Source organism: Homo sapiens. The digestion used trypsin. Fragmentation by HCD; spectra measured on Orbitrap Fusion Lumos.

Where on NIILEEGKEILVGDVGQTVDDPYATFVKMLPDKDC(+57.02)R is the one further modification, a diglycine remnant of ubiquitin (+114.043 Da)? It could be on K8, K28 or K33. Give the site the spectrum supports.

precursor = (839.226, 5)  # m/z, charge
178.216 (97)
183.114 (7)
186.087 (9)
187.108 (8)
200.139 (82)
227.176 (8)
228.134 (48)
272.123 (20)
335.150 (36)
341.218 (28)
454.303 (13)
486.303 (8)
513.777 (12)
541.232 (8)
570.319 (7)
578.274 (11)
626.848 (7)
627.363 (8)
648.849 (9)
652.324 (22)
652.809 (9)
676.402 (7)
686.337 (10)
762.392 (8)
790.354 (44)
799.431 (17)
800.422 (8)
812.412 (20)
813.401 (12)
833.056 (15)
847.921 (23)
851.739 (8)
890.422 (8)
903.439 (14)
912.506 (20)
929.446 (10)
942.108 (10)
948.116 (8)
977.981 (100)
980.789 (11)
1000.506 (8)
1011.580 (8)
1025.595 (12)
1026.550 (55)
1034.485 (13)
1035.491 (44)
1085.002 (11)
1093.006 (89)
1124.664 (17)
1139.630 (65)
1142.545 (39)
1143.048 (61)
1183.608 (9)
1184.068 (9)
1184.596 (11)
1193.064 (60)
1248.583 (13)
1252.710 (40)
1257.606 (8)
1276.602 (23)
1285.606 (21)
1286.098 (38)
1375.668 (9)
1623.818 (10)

Answer: K28 (NIILEEGKEILVGDVGQTVDDPYATFVK(+114.04)MLPDKDC(+57.02)R). On the basis of y6 at 790.354, y7 at 903.439 and y8 at 1034.485, the site that fits is K28, not K33. When tested against y15 2+ at 977.981, y17 2+ at 1093.006 and b10 at 1139.630, the placement at K28 holds and the placement at K8 does not.

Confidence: 99%
Peak annotations:
186.09: internal-GQ
200.14: a2
227.18: internal-II
228.13: b2
272.12: internal-VGD
335.15: y2
341.22: b3
454.30: b4
513.78: b9 2+
570.32: b10 2+
578.27: y4
652.32: y15 3+
676.40: b12 2+
790.35: y6
812.41: y12 2+
847.92: y13 2+
890.42: y22 3+
903.44: y7
929.45: y14 2+
977.98: y15 2+
980.79: y25 3+
1026.55: b9
1034.49: y8
1035.49: y16 2+
1093.01: y17 2+
1139.63: b10
1142.55: y18 2+
1143.05: y18 2+ isotope
1184.07: y19-H2O 2+
1193.06: y19 2+
1248.58: y20-NH3 2+
1252.71: b11
1276.60: y9
1285.61: y21 2+
1286.10: y21 2+ isotope
1375.67: y10
1623.82: y12